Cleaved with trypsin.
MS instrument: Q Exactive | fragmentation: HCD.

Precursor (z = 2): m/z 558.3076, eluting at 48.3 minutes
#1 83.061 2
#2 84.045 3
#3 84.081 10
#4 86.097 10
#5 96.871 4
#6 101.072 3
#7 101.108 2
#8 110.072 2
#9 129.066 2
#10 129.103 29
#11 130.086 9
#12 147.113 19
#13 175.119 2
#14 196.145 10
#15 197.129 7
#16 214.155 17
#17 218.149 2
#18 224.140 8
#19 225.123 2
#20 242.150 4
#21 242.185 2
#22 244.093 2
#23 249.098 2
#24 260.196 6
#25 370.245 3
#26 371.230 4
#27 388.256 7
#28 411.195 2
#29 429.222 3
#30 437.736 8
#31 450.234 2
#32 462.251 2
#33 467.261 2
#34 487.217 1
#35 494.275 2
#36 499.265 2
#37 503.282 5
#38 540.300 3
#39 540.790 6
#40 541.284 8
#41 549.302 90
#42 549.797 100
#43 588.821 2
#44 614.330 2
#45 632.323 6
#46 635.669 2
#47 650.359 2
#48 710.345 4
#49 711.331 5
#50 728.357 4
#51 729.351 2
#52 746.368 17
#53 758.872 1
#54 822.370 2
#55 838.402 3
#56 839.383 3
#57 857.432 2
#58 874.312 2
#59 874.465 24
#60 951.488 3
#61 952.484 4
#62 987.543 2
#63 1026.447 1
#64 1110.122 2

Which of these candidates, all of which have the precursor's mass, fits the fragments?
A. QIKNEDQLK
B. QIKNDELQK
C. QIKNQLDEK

A
The b and y ion matches total 13 for A, 11 for B and 9 for C.

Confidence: almost certain
Annotated peaks:
  147.113 y1+ +K
  260.196 y2+ +L
  388.256 y3+ +Q
  503.282 y4+ +D
  632.323 y5+ +E
  746.368 y6+ +N
  874.465 y7+ +K
  437.736 y7++
  987.543 y8+ +I
  494.275 y8++
  242.150 b2+ +QI
  370.245 b3+ +K
  728.357 b6+ +NED
  129.103 y1-H2O+
  130.086 y1-NH3+
  242.185 y2-H2O+
  371.230 y3-NH3+
  729.351 y6-NH3+
  857.432 y7-NH3+
  429.222 y7-NH3++
  224.140 b2-H2O+
  225.123 b2-NH3+
  467.261 b4-NH3+
  710.345 b6-H2O+
  711.331 b6-NH3+
  838.402 b7-H2O+
  839.383 b7-NH3+
  951.488 b8-H2O+
  952.484 b8-NH3+
  101.072 a1+
  214.155 a2+
  549.302 p-H2O++
  549.797 p-NH3++
  244.093 internal NE
  487.217 internal KNED
  84.045 E-H2O immonium
  84.081 K-NH3 immonium
  86.097 L/I immonium
  101.108 K immonium